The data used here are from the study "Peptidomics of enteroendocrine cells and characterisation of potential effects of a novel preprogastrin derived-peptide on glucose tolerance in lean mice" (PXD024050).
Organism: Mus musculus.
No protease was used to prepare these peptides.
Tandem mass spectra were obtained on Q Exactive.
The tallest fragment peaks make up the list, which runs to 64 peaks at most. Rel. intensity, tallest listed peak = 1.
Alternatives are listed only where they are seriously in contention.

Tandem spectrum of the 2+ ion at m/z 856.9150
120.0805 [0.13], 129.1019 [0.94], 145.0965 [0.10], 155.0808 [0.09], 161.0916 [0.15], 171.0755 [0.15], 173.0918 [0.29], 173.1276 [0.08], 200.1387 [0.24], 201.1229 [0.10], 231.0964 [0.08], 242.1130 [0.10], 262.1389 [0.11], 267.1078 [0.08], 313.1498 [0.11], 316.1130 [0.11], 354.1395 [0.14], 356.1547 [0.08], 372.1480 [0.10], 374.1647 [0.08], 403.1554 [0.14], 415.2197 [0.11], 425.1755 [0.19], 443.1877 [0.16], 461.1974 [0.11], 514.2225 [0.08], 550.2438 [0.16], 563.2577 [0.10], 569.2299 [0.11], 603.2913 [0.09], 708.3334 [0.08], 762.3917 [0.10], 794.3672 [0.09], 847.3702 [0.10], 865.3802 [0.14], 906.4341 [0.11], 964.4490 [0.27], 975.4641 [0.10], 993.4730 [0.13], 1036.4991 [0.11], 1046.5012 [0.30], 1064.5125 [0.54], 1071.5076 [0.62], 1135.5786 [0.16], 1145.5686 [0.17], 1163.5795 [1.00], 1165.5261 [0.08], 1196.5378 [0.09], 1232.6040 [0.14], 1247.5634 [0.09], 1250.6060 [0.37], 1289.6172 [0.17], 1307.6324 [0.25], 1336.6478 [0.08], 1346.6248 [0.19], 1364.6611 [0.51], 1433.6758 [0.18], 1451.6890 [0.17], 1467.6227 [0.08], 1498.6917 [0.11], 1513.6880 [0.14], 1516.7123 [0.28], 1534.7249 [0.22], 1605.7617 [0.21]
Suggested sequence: KAPGFGGFGSSAVSGGSTAA, probability 99%
Elemental formula: C74H113N21O26 | Theoretical neutral mass: 1711.8166 Da | Intensity explained: 52% | Cleavages seen: 10 of 19 | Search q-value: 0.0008 | Source protein: Coatomer subunit delta (Arcn1, Q5XJY5) | Residues: 179-198 | Protein's organism: Mus musculus | Precursor neutral mass: 1711.815 Da | Residues whose order the peaks leave open: K1-A2, P3-F8, G9-S11
Assignments:
m/z 161.0916: y2
m/z 262.1389: y3
m/z 550.2438: y7
m/z 1513.6880: y18
m/z 200.1387: b2
m/z 762.3917: b8
m/z 993.4730: b11
m/z 1064.5125: b12
m/z 1163.5795: b13
m/z 1250.6060: b14
m/z 1307.6324: b15
m/z 1364.6611: b16
m/z 1451.6890: b17
m/z 975.4641: b11-H2O
m/z 1046.5012: b12-H2O
m/z 1145.5686: b13-H2O
m/z 1232.6040: b14-H2O
m/z 1289.6172: b15-H2O
m/z 1433.6758: b17-H2O
m/z 1534.7249: b18-H2O
m/z 1605.7617: b19-H2O
m/z 1135.5786: a13
m/z 145.0965: internal-TA-CO
m/z 155.0808: internal-PG
m/z 173.0918: internal-TA
m/z 563.2577: internal-PGFGGF
m/z 120.0805: imm(F)